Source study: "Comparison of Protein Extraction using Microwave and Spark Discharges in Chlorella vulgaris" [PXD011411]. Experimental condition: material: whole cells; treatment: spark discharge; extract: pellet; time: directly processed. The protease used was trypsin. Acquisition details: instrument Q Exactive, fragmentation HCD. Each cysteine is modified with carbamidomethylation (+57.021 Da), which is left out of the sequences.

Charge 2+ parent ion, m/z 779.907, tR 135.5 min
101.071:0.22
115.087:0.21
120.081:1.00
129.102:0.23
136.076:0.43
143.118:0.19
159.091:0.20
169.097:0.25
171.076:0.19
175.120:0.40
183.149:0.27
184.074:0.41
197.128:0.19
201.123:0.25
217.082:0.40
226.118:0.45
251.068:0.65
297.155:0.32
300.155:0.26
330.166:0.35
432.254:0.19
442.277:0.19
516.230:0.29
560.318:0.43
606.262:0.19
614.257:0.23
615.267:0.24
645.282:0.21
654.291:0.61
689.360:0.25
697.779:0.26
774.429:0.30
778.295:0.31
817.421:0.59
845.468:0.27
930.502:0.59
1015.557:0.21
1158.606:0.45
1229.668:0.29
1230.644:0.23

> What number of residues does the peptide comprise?
It contains 15 residues.

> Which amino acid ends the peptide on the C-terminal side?
It is arginine (R).

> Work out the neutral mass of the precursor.
By the relation M = (m/z − 1.00728) × 2, M is 1557.799 Da.

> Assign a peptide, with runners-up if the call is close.
- TDIADLLQEGASLGR (confidence 0.99)

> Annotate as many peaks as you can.
* 101.071 = immonium Q
* 175.120 = y1
* 217.082 = b2
* 300.155 = internal-DIA
* 330.166 = b3
* 432.254 = y4
* 516.230 = b5
* 560.318 = y6
* 689.360 = y7
* 817.421 = y8
* 930.502 = y9
* 1158.606 = y11
* 1229.668 = y12

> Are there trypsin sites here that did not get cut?
Missed cleavages: none.

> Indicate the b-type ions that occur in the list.
b2, b3 and b5.